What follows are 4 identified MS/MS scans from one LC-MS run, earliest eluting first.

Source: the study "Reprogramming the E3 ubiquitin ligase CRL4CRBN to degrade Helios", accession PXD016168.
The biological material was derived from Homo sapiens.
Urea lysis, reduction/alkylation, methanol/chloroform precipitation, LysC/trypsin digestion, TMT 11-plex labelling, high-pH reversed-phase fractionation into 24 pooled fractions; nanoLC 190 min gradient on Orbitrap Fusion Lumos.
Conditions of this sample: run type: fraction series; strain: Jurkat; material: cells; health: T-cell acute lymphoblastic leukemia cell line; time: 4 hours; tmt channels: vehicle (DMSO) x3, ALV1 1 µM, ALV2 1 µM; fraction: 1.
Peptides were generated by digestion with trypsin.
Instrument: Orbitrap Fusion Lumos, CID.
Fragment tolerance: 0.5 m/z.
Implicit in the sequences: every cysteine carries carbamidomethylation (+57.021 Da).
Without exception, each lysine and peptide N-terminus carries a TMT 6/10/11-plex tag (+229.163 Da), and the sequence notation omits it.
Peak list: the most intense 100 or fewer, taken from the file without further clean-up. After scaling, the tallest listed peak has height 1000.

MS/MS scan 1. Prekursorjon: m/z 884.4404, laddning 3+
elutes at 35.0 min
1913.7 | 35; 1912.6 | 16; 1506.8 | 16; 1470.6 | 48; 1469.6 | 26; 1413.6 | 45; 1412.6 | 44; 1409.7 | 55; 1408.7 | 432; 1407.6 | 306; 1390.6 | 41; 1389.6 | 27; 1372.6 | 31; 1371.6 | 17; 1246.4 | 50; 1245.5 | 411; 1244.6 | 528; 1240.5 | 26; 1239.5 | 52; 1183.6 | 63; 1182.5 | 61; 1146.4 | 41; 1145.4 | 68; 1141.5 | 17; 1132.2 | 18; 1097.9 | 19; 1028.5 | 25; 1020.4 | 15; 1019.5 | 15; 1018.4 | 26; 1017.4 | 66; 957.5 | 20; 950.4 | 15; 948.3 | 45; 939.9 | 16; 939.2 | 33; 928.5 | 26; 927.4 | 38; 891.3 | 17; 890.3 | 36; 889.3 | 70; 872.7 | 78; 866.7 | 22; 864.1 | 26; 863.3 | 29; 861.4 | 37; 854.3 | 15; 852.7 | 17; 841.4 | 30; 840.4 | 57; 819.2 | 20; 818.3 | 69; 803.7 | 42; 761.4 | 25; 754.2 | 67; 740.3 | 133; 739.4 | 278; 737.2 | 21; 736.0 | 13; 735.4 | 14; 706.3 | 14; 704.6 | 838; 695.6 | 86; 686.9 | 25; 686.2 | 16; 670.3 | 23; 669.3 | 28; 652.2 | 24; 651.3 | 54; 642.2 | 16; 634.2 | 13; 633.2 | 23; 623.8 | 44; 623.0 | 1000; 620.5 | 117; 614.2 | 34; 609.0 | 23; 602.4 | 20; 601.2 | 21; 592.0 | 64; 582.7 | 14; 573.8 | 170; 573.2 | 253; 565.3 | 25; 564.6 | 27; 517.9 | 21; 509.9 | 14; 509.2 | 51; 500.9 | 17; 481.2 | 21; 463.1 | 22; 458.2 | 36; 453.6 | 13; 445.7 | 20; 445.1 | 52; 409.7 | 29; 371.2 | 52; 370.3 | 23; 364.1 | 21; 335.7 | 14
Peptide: QENCGAQQVPAGPGTSTPPSSPVR (prob. 0.99)
Peak labels:
370.3: y7^2
371.2: y3
458.2: y4
573.2: a3 or b8^2
601.2: b3
620.5: y13^2
623.0: b9^2
695.6: y15-H2O^2
704.6: y15^2
739.4: y7
740.3: y7+i
761.4: b4
818.3: b5
819.2: b5+i
840.4: y8
841.4: y8+i
889.3: b6
890.3: b6+i
927.4: y9
928.5: y9+i
1017.4: b7
1018.4: b7+i
1028.5: y10
1145.4: b8
1146.4: b8+i
1182.5: y12
1244.6: b9
1245.5: b9+i
1389.6: y15-H2O
1390.6: y15-NH3
1407.6: y15
1412.6: b11
1413.6: b11+i
1469.6: b12
1506.8: y16

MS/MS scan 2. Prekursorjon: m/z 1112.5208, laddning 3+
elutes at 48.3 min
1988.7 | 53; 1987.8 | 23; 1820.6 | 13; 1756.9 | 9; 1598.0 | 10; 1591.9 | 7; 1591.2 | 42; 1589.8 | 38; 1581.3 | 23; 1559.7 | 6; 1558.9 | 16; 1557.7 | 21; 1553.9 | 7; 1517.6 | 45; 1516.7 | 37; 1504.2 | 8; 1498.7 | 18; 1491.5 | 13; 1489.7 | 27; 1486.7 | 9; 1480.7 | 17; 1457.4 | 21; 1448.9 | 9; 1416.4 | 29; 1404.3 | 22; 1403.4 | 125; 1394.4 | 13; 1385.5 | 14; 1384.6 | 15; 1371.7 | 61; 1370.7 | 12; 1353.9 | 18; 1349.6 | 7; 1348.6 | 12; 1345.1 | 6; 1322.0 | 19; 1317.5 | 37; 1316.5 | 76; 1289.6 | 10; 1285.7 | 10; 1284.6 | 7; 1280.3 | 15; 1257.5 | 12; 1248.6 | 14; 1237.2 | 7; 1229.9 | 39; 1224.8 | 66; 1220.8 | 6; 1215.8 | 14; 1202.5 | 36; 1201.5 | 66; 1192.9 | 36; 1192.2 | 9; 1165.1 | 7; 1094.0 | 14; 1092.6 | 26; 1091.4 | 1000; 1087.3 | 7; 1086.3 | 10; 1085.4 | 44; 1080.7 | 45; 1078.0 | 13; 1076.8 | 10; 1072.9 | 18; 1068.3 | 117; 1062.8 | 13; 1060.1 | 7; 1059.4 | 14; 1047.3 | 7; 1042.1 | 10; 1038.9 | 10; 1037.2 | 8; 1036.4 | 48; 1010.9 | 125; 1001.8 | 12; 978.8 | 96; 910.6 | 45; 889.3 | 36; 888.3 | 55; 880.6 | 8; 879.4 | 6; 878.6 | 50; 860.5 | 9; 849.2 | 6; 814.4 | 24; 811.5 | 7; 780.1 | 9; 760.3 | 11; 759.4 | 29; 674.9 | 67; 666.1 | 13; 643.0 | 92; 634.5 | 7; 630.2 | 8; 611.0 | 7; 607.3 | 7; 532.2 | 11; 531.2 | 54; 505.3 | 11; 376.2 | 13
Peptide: EGDVEEPTDDSLPTTGDAGGREPM[Oxidation]EEK (prob. 0.99)
Peak labels:
531.2: b3
532.2: b3+i
674.9: y10^2
759.4: b5
760.3: b5+i
878.6: y5
888.3: b6
889.3: b6+i
910.6: y15^2
1010.9: y17^2
1068.3: y18^2
1201.5: b9
1224.8: y21^2
1316.5: b10
1317.5: b10+i
1403.4: y24^2 or b11
1516.7: b12
1987.8: b17

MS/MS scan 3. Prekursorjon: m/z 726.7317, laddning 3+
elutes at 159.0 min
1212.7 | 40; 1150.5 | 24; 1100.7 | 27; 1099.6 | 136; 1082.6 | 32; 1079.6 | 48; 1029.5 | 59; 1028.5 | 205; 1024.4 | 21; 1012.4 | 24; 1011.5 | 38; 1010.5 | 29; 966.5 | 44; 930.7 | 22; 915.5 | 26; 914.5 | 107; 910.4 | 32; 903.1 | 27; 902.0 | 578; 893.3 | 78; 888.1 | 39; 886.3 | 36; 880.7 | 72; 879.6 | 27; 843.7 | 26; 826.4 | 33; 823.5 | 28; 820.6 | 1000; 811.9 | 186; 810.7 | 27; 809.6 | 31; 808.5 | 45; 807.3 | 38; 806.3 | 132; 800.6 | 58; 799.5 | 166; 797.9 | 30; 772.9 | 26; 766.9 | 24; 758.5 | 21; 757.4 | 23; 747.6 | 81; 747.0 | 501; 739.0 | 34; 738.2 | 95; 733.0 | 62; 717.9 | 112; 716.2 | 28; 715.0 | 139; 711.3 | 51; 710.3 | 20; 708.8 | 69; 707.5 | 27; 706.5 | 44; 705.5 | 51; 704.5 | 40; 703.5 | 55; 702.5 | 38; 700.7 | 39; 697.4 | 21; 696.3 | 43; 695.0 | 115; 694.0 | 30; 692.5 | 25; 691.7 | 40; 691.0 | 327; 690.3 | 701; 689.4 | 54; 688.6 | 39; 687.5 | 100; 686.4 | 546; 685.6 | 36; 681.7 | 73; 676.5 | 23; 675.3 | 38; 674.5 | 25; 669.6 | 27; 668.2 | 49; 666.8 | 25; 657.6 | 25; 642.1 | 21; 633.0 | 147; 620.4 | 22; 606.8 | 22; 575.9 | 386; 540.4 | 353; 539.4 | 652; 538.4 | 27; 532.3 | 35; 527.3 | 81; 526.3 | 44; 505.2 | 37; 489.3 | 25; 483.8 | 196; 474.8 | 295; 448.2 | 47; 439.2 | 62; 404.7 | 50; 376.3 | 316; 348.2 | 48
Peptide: CHPAISAIANDLFYK (prob. 0.99)
Peak labels:
376.3: y1
474.8: b7-H2O^2
483.8: b7^2
527.3: b2
539.4: y2
575.9: b9^2
606.8: y8^2
633.0: b10^2
686.4: y3
687.5: y3+i
690.3: b11^2
738.2: b12-H2O^2 or b12-NH3^2
747.0: b12^2
799.5: y4
800.6: y4+i
808.5: b5
820.6: b13^2
826.4: y13^2
902.0: b14^2
914.5: y5
915.5: y5+i
966.5: b7
1028.5: y6
1029.5: y6+i
1079.6: b8
1099.6: y7
1100.7: y7+i
1212.7: y8

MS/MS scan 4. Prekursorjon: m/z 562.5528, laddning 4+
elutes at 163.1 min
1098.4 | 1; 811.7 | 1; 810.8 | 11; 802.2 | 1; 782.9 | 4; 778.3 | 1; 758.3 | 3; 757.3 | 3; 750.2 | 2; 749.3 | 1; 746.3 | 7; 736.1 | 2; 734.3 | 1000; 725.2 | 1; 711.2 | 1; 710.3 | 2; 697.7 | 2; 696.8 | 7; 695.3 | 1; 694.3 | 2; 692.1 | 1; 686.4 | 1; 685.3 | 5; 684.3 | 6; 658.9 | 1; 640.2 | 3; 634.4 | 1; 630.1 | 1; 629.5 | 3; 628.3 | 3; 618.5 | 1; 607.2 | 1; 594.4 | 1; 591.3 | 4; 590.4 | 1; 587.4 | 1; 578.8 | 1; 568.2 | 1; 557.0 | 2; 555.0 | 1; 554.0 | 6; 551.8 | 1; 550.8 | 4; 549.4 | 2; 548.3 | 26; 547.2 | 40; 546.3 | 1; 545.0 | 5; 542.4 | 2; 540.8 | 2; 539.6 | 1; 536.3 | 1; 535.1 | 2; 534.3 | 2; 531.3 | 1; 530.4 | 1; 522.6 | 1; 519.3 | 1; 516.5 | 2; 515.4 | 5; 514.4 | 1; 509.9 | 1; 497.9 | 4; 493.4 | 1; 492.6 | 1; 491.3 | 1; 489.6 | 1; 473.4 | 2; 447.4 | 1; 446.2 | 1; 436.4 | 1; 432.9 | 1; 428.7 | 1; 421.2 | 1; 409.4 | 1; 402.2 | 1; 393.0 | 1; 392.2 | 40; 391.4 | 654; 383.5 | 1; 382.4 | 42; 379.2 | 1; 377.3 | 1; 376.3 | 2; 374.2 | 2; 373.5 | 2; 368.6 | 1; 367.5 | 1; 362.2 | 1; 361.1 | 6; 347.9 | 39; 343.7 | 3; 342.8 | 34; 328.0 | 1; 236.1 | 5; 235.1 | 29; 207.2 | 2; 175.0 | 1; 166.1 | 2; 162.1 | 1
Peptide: GDIIEVLERPDPHWWR (prob. 0.90)
Peak labels:
342.8: y4^2
391.4: y5^2
547.2: y3
734.3: b11^2